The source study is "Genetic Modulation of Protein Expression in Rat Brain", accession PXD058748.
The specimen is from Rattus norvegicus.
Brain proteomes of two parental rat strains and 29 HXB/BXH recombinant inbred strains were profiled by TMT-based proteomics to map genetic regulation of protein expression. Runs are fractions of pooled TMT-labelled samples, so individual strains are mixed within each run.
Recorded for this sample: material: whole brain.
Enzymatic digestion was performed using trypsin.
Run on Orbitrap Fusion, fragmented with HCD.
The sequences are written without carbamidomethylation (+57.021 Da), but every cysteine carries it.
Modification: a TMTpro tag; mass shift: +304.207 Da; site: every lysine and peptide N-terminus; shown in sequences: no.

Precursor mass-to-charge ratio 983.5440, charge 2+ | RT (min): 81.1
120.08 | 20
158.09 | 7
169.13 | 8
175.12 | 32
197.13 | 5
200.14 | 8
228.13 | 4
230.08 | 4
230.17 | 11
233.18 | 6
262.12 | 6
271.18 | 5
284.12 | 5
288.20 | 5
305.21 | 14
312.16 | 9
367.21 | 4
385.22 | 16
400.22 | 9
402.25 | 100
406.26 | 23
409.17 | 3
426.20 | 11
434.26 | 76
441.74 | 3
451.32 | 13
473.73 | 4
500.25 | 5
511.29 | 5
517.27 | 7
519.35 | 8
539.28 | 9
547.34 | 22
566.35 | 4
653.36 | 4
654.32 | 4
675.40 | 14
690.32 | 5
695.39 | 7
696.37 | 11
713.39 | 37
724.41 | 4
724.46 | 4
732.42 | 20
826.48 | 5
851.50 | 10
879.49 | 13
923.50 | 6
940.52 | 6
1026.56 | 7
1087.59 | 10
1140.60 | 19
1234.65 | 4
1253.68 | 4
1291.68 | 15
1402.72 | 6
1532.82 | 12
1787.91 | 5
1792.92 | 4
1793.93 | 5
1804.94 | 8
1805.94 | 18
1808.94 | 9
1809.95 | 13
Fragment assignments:
- y1, 175.12
- y2, 288.20
- y3, 402.25
- y4, 517.27
- y6, 713.39
- y7, 826.48
- y8, 940.52
- y9, 1087.59
- y10, 1234.65
- y11, 1291.68
- y13, 1532.82
- b1, 434.26
- b2, 547.34
- b3, 675.40
- b4, 732.42
- b5, 879.49
- b6, 1026.56
- b7, 1140.60
- b8, 1253.68
- y1-NH3, 158.09
- y2-NH3, 271.18
- y3-NH3, 385.22
- y4-NH3, 500.25
- y6-H2O, 695.39
- y6-NH3, 696.37
- y8-NH3, 923.50
- y12-NH3, 1402.72
- a1, 406.26
- a2, 519.35
- a5, 851.50
- int PV-CO, 169.13
- int PV, 197.13
- int NI-CO, 200.14
- int NI, 228.13
- int DN, 230.08
- int FN, 262.12
- int PVD, 312.16
- int PVDN, 426.20
- int PVDNL, 539.28
- immonium F, 120.08
- intact tag, 305.21
Matches:
* EIQGFFNIPVDNLR (99%)
PTMs: only the fixed ones | Elemental formula: C84[13C]7H141N21[15N]2O25 | Calculated monoisotopic mass: 1965.0645 Da | Share of listed intensity explained: 80% | Cleavages seen: 12 of 13 | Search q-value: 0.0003 | From protein: Phosphoribosyl pyrophosphate synthase-associated protein 2 (Prpsap2, O08618) | Species: Rattus norvegicus | Observed mass: 1965.073 Da | Order not shown by the fragments: P9-V10